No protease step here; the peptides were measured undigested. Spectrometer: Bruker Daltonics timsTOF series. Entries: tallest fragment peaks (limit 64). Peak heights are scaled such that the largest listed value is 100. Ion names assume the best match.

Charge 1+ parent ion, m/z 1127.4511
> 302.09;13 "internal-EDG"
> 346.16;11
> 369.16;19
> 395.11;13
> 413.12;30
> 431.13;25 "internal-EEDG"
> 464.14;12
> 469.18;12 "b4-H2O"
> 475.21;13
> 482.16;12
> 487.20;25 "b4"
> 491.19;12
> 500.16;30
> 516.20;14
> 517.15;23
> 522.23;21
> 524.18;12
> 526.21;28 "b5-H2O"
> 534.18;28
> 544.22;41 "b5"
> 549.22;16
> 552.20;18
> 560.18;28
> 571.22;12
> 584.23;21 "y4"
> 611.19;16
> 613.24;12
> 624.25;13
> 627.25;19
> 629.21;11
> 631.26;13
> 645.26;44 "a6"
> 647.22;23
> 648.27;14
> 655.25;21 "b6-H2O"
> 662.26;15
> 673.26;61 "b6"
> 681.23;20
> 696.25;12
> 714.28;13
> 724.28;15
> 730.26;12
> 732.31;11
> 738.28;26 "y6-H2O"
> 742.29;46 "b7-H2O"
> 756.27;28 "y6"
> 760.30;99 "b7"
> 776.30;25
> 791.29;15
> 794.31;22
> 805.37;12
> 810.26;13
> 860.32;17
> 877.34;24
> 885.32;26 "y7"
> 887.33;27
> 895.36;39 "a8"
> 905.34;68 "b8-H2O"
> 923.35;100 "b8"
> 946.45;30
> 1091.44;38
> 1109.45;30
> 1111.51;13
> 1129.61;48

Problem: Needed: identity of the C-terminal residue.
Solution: Tryptophan (W).

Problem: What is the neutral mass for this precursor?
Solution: With 1.00728 as the proton mass, (m/z − 1.00728) × 1 = 1126.444 Da.

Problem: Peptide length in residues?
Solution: The peptide is 9 residues long.

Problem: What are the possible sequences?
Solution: LEEDGESYW (confidence 99%)